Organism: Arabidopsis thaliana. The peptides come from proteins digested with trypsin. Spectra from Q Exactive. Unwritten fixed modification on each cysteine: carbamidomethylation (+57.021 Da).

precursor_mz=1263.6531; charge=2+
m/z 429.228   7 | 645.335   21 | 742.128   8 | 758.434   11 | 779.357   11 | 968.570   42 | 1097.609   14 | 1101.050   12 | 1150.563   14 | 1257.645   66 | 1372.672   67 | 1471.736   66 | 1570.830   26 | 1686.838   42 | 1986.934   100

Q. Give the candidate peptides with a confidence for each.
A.
1. LIVTLDGEDVVDCEPILGYLHR: 0.99

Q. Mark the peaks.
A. 1986.934 -> y17, 1372.672 -> y11, 1471.736 -> y12, 1257.645 -> y10, 968.570 -> y8, 1570.830 -> y13, 1097.609 -> y9, 1150.563 -> y20^2+, 1101.050 -> y19^2+, 758.434 -> y6

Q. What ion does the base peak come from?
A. The peak at m/z 1986.934 belongs to y17, i.e. the last 17 residues (DGEDVVDCEPILGYLHR), charge 1+.

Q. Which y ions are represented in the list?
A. y6, y8, y9, y10, y11, y12, y13, y17, y19 and y20.

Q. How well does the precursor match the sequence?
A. Against the calculated m/z of 1263.6491, the error is +3.2 ppm.